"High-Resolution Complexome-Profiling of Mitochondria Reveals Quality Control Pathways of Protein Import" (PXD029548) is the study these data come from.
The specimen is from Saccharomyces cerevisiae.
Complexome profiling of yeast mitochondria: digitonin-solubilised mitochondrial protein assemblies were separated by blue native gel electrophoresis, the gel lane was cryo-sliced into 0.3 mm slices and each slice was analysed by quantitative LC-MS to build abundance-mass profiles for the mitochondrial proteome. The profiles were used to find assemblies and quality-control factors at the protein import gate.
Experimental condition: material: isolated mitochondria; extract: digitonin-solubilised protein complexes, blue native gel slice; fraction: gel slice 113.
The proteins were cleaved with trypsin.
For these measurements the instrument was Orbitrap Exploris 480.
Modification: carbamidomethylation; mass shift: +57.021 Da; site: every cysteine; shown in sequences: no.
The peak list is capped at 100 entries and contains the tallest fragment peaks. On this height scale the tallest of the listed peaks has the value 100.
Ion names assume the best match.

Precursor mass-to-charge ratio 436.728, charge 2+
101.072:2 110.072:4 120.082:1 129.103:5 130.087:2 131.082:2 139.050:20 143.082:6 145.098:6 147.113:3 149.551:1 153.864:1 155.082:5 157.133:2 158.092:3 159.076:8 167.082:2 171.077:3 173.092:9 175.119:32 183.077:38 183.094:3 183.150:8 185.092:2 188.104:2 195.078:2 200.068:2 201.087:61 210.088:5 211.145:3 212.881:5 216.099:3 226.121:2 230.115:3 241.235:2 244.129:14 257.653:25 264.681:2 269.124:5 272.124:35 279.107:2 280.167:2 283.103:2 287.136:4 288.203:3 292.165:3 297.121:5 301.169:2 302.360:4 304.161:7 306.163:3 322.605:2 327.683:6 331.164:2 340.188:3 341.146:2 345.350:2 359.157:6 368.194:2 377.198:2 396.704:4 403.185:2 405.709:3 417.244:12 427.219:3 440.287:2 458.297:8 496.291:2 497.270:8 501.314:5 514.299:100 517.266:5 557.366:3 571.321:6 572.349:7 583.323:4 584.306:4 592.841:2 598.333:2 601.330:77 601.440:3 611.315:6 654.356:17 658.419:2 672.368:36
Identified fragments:
175.119: y1
304.161: y2
417.244: y3
514.299: y4
257.653: y4++
601.330: y5
301.169: y5++
672.368: y6
201.087: b2
272.124: b3
359.157: b4
158.092: y1-NH3
287.136: y2-NH3
496.291: y4-H2O
497.270: y4-NH3
583.323: y5-H2O
584.306: y5-NH3
292.165: y5-H2O++
654.356: y6-H2O
327.683: y6-H2O++
183.077: b2-H2O
341.146: b4-H2O
173.092: a2
244.129: a3
331.164: a4
131.082: internal AS-CO
143.082: internal AA
159.076: internal AS
167.082: internal SP-H2O
183.150: internal PI-CO
185.092: internal SP
211.145: internal PI
230.115: internal AAS
340.188: internal PIE
427.219: internal SPIE
Leading candidate: (fo)-TAASPIER
Certainty: 0.85
Other contenders: another sequence or form (prob. 0.15)
Calculated monoisotopic mass: 871.4399 Da
Share of listed intensity explained: 76%
Measured neutral mass: 871.441 Da